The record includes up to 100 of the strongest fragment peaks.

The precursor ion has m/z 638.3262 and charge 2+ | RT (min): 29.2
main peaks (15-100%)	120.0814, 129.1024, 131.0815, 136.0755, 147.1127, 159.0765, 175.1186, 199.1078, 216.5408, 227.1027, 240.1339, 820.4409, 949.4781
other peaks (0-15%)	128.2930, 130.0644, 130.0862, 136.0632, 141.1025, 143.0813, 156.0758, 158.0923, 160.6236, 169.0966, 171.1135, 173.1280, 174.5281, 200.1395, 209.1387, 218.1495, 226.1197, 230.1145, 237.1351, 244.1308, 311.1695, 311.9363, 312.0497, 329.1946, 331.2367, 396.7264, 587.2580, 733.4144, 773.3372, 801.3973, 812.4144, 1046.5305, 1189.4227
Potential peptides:
#1 SAAPESTTAELAK	very high, 99%
Modified residues: none | Theoretical neutral mass: 1274.6354 Da | Share of listed intensity explained: 50% | Measured neutral mass: 1274.638 Da | Cleavage: one end was not made by the enzyme | Stretches of unproven order: S1-A2, T7-E10
Explained peaks:
129.1024	y1-H2O+
159.0765	b2+
820.4409	y8+
131.0815	a2+
147.1127	y1+
949.4781	y9+
240.1339	int AAP
218.1495	y2+
1046.5305	y10+
130.0862	y1-NH3+
230.1145	b3+
331.2367	y3+
733.4144	y7+
200.1395	y2-H2O+

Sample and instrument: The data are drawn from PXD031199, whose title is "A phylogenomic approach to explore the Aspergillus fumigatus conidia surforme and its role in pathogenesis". Sample conditions: material: conidial surface peptides (trypsin shaving); medium: potato dextrose agar. Protease: trypsin. The mass spectrometer used for acquisition was Q Exactive HF.